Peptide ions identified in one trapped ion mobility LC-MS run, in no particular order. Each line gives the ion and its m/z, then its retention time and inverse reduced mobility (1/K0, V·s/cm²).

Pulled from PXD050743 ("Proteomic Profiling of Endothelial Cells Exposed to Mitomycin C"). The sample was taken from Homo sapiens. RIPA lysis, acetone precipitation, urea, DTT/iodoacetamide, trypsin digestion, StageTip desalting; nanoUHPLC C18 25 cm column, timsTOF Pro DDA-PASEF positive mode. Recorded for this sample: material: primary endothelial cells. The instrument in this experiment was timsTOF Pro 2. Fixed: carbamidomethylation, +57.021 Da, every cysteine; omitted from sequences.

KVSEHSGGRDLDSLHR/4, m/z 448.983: 7.4 min, 1/K0 0.772
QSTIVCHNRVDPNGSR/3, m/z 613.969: 8.5 min, 1/K0 0.845
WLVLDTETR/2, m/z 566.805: 37.4 min, 1/K0 0.910
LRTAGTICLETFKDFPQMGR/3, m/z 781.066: 44.5 min, 1/K0 0.980
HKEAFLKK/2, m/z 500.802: 6.0 min, 1/K0 0.818
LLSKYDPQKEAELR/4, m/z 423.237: 17.2 min, 1/K0 0.763
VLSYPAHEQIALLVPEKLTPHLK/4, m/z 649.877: 47.6 min, 1/K0 0.915
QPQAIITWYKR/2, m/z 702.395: 29.1 min, 1/K0 1.006
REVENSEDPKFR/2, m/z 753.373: 8.1 min, 1/K0 0.958
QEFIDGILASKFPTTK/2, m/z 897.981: 47.8 min, 1/K0 1.147
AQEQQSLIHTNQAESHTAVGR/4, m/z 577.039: 12.5 min, 1/K0 0.855
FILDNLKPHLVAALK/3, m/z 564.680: 50.0 min, 1/K0 0.905
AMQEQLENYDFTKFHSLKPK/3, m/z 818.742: 32.5 min, 1/K0 1.015
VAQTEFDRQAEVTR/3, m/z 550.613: 13.3 min, 1/K0 0.769
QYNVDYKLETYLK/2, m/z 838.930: 34.4 min, 1/K0 1.113
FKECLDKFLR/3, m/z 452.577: 26.3 min, 1/K0 0.768